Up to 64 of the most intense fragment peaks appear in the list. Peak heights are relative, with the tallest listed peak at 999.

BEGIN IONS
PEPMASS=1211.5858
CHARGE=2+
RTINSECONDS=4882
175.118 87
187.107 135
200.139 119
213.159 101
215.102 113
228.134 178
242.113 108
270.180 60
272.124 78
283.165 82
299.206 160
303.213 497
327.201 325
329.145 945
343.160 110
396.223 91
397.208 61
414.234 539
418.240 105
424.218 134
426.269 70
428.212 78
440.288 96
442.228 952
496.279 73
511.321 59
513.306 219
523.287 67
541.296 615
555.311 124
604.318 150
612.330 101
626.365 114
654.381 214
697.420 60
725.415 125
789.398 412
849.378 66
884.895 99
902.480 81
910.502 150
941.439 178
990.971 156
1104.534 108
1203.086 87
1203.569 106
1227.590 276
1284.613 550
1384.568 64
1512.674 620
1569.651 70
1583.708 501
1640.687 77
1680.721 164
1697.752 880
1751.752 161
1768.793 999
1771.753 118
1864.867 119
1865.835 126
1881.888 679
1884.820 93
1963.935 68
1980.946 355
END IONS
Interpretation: DVGGIVLANAC(+125.05)GPC(+125.05)IGQWDRK
Confidence in the match: 99%
Modified residues: N-ethylmaleimide on C11 and N-ethylmaleimide on C14; Elemental formula: C105H164N30O32S2; Bond coverage: 16 of 20; Source protein: Aconitate hydratase, mitochondrial (Aco2, Q9ER34); Residues: 438-458; Protein's organism: Rattus norvegicus; Order not shown by the fragments: D1-V2, P13-C14, G16-Q17, R20-K21
Peak labels: 303.213: y2, 418.240: y3, 604.318: y4, 789.398: y6, 902.480: y7, 1227.590: y9, 1284.613: y10, 1512.674: y11, 1583.708: y12, 1697.752: y13, 849.378: y13^2, 1768.793: y14, 884.895: y14^2, 941.439: y15^2, 1980.946: y16, 990.971: y16^2, 1104.534: y19^2, 215.102: b2, 272.124: b3, 329.145: b4, 442.228: b5, 541.296: b6, 654.381: b7, 725.415: b8, 910.502: b10, 1680.721: y13-17, 1751.752: y14-17, 424.218: b5-18, 523.287: b6-18, 187.107: a2, 414.234: a5, 697.420: a8, 213.159: internal IV, 228.134: internal GGI, 270.180: internal GIV, 327.201: internal VGGI

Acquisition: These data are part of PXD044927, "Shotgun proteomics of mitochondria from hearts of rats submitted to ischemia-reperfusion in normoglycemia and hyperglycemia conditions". Taxonomy: Rattus norvegicus. The sample: material: cardiac mitochondria; treatment: ex vivo ischemia-reperfusion; medium: hyperglycemic Krebs-Henseleit buffer. Digestion of the proteins employed trypsin. The instrument was Q Exactive HF.